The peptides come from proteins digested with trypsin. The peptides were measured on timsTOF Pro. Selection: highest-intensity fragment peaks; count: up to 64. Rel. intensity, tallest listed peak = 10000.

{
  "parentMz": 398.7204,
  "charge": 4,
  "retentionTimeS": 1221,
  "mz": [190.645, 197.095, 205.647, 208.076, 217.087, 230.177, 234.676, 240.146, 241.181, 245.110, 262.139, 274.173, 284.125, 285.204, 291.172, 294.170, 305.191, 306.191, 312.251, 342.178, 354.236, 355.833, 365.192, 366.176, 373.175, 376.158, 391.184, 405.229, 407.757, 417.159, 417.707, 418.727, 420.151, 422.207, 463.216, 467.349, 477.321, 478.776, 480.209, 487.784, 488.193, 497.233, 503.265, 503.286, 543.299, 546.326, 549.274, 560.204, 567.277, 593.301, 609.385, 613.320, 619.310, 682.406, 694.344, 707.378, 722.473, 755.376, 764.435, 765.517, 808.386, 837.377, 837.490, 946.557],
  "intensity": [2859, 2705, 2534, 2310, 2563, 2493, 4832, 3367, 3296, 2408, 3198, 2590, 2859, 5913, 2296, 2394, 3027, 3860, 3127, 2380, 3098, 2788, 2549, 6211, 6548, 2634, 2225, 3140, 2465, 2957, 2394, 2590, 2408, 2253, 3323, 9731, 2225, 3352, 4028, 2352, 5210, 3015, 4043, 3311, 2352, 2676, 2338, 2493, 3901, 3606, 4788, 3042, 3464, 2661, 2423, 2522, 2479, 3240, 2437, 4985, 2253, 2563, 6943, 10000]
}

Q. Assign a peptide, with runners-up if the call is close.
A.
1. RKPLNIDHLNEDK 0.99

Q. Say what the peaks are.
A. y(2)-NH3 (245.110), y(2) (262.139), b(2) (285.204), b(5)^2+ (305.191), internal-HLN (365.192), internal-IDH (366.176), y(3)-H2O (373.175), y(3) (391.184), b(4)-H2O (477.321), b(8)-H2O^2+ (478.776), b(8)^2+ (487.784), y(4)-NH3 (488.193), y(9)^2+ (549.274), b(5) (609.385), b(6) (722.473), y(6) (755.376), b(7) (837.490)

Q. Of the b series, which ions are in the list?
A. b2, b5, b6, b7 and b8.